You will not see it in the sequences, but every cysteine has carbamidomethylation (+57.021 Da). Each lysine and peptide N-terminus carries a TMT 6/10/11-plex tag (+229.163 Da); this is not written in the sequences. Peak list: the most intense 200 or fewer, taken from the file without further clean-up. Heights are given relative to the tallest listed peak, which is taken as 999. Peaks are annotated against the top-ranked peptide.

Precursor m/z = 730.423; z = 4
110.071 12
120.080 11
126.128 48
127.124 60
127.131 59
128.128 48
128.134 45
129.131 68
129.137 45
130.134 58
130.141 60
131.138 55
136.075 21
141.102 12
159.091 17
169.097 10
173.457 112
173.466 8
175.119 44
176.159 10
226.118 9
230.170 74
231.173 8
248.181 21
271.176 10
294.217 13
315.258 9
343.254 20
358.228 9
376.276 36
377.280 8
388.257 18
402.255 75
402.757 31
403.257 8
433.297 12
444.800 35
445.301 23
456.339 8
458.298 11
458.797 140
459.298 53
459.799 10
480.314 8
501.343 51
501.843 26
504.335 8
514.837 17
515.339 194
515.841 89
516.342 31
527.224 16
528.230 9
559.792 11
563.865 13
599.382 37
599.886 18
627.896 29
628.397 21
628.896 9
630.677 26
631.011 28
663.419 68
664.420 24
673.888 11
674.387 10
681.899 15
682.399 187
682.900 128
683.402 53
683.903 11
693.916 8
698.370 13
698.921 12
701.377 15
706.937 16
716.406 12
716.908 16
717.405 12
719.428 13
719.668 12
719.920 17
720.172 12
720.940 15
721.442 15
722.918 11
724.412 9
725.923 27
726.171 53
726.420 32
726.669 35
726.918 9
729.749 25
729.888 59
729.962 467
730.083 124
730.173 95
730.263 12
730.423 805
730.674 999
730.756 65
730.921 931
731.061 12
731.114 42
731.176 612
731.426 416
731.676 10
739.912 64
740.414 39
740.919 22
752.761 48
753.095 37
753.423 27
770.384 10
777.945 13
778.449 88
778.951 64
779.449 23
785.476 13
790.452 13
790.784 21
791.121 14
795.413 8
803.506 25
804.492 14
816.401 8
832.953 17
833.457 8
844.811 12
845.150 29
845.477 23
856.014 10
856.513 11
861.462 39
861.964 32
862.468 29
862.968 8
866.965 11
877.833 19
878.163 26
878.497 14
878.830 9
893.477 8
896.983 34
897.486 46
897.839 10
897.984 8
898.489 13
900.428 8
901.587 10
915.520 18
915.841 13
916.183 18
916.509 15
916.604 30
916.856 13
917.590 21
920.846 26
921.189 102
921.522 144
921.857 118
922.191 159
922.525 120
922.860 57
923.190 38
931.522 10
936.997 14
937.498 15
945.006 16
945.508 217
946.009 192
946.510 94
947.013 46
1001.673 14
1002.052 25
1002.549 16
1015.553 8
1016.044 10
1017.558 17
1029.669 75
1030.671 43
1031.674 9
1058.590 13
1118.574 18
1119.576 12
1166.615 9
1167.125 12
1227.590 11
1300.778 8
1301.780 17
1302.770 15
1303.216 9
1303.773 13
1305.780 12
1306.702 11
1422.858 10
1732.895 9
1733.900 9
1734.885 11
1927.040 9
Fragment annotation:
- 175.12: y1 +R
- 663.42: y5
- 778.45: y6 +D
- 682.40: y9++ +NNK
- 739.91: y10++ +N[Deamidated]
- 832.95: y11++ +W
- 861.46: y12++ +G
- 896.98: y13++ +A
- 945.51: y14++ +P
- 630.68: y14+++
- 1002.05: y15++ +L
- 1058.59: y16++ +L
- 294.22: b1++ +K
- 803.51: b3 +SE
- 402.26: b3++
- 458.80: b4++ +L
- 1029.67: b5 +L
- 515.34: b5++
- 563.87: b6++ +P
- 599.38: b7++ +A
- 627.90: b8++ +G
- 720.94: b9++ +W
- 752.76: b14+++
- 790.45: b15+++ +L
- 844.81: b16+++ +Y
- 877.83: b17+++ +V
- 915.52: b18+++ +L
- 271.18: y2-NH3
- 673.89: y9-NH3++
- 937.00: y14-NH3++
- 1422.86: b9-H2O
- 1001.67: a5
- 725.92: prec-H2O++++
- 726.17: prec-NH3++++
- 730.42: prec++++
- 141.10: internal PA-CO
- 169.10: internal PA
- 226.12: internal PAG
- 527.22: internal PAGWN[Deamidated]
- 701.38: internal N[Deamidated]NNK
- 136.08: imm Y
- 159.09: imm W
- 230.17: intact tag
- 126.13: reporter ion
- 127.12: reporter ion
- 127.13: reporter ion
- 128.13: reporter ion
- 128.13: reporter ion
- 129.13: reporter ion
- 129.14: reporter ion
- 130.13: reporter ion
- 130.14: reporter ion
- 131.14: reporter ion
- 231.17: intact tag M+1
- 402.76: b3++ M+1
- 403.26: b3++ M+2
- 459.30: b4++ M+1
- 459.80: b4++ M+2
- 515.84: b5++ M+1
- 516.34: b5++ M+2
- 528.23: internal PAGWN[Deamidated] M+1
- 599.89: b7++ M+1
- 628.40: b8++ M+1
- 628.90: b8++ M+2
- 631.01: y14+++ M+1
- 664.42: y5 M+1
- 674.39: y9-NH3++ M+1
- 682.90: y9++ M+1
- 683.40: y9++ M+2
- 683.90: y9++ M+3
- 721.44: b9++ M+1
- 726.42: prec-NH3++++ M+1
- 726.67: prec-NH3++++ M+2
- 726.92: prec-NH3++++ M+3
- 730.67: prec++++ M+1
- 730.92: prec++++ M+2
- 731.18: prec++++ M+3
- 740.41: y10++ M+1
- 740.92: y10++ M+2
- 753.10: b14+++ M+1
- 753.42: b14+++ M+2
- 779.45: y6 M+1
- 790.78: b15+++ M+1
- 791.12: b15+++ M+2
- 833.46: y11++ M+1
- 845.15: b16+++ M+1
- 845.48: b16+++ M+2
- 861.96: y12++ M+1
- 862.47: y12++ M+2
- 862.97: y12++ M+3
- 878.16: b17+++ M+1
- 878.50: b17+++ M+2
- 878.83: b17+++ M+3
- 897.49: y13++ M+1
- 897.98: y13++ M+2
- 898.49: y13++ M+3
- 937.50: y14-NH3++ M+1
- 946.01: y14++ M+1
- 946.51: y14++ M+2
- 947.01: y14++ M+3
- 1002.55: y15++ M+1
- 1030.67: b5 M+1
- 1031.67: b5 M+2
Candidate sequences:
1) KSELLPAGWN[Deamidated]NNKDLYVLR - probable, 85%
2) KSELLPAGWNN[Deamidated]NKDLYVLR - unlikely, 10%
Too few site-determining ions to place the modification firmly.
Modifications: deamidation on N10; Chemical formula: C125[13C]12H219N30[15N]3O36; Monoisotopic mass: 2917.6634 Da; Share of listed intensity explained: 69%; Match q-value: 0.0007; From protein: Proteasome inhibitor PI31 subunit (PSMF1, Q92530); Location: 50-68; Protein's organism: Homo sapiens

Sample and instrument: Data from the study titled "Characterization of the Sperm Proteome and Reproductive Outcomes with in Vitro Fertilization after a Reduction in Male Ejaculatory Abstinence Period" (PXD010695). The sample was prepared from Homo sapiens. Protease: trypsin. Note that the data were acquired on Orbitrap Fusion with HCD fragmentation.